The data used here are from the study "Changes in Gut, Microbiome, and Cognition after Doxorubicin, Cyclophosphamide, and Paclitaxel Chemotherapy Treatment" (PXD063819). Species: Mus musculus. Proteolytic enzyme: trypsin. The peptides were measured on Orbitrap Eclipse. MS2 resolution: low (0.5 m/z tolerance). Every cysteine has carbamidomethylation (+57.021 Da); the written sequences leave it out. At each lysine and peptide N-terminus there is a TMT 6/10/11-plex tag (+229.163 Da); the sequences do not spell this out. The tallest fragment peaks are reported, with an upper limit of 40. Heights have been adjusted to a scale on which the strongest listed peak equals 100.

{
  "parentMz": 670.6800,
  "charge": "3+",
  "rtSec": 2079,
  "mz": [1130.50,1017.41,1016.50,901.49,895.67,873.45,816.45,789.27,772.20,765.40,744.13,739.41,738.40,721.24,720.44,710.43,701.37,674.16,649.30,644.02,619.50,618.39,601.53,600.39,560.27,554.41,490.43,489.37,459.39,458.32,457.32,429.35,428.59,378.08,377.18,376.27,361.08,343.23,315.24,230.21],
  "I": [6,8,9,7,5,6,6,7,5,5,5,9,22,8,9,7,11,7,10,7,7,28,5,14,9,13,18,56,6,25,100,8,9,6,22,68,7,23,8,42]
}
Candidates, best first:
#1 LNPPSYDNDM[Oxidation]ELK (confidence 99%)
Modifications: oxidation on M10 | Backbone bonds with an ion: 11 of 12 | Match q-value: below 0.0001 | From protein: Lactase/phlorizin hydrolase (Lct, F8VPT3) | Measured neutral mass: 2009.018 Da
Peak labels:
y1 +K	376.27
y2 +L	489.37
y3 +E	618.39
y4 +M[Oxidation]	765.40
b1 +L	343.23
b2 +N	457.32
b3 +P	554.41
b5 +PS	738.40
b6 +Y	901.49
b7 +D	1016.50
b8 +N	1130.50
y3-H2O	600.39
b5-H2O	720.44
a1	315.24
a5	710.43
y1 M+1	377.18
b2 M+1	458.32
y2 M+1	490.43
y3-H2O M+1	601.53
y3 M+1	619.50
b5 M+1	739.41